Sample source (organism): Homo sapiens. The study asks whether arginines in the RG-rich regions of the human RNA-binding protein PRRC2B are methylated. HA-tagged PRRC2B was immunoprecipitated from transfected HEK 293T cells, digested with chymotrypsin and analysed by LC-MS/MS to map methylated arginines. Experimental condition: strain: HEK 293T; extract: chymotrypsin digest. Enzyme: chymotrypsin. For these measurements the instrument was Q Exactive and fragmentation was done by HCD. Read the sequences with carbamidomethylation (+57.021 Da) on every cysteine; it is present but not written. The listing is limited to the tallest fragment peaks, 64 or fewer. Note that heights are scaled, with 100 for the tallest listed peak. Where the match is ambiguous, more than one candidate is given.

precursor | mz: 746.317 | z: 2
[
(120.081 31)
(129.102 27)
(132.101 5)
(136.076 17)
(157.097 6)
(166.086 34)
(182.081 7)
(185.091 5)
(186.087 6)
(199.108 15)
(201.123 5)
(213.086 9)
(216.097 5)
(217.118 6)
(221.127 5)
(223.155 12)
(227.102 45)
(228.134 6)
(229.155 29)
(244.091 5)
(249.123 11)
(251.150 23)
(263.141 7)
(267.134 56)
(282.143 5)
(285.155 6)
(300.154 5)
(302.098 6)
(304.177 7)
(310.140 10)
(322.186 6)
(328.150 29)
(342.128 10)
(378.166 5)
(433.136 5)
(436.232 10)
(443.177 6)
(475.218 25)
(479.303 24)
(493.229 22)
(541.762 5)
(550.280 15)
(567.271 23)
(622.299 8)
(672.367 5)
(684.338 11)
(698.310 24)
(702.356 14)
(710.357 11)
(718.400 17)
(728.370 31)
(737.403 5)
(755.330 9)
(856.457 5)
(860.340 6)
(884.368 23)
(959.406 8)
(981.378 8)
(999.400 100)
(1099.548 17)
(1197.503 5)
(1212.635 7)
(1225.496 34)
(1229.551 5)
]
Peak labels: F immonium 120.081 | y1 166.086 | internal-DP-CO 185.091 | internal-AN 186.087 | internal-PE-CO 199.108 | internal-DP 213.086 | a2 223.155 | internal-PE 227.102 | y2-H2O 249.123 | b2 251.150 | y2 267.134 | internal-GED 302.098 | b3-H2O 304.177 | internal-PET-H2O 310.140 | b3 322.186 | internal-PET 328.150 | internal-EDP 342.128 | b7++ 378.166 | internal-MGED 433.136 | b4 436.232 | internal-DPET 443.177 | y4-H2O 475.218 | y4 493.229 | b5 567.271 | b6 698.310 | b7 755.330 | b8 884.368 | b9 999.400 | a11 1197.503 | b11 1225.496
Top hit: HLANMMGEDPETF (confidence 99%)
PTMs: none | Elemental formula: C63H94N16O22S2 | Theoretical neutral mass: 1490.6170 Da | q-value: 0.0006 | Source protein: Small ribosomal subunit protein uS9m (MRPS9, P82933) | Taxon: Homo sapiens | Precursor neutral mass: 1490.619 Da | Specificity: one end was not made by the enzyme | Stretches of unproven order: H1-L2, P10-E11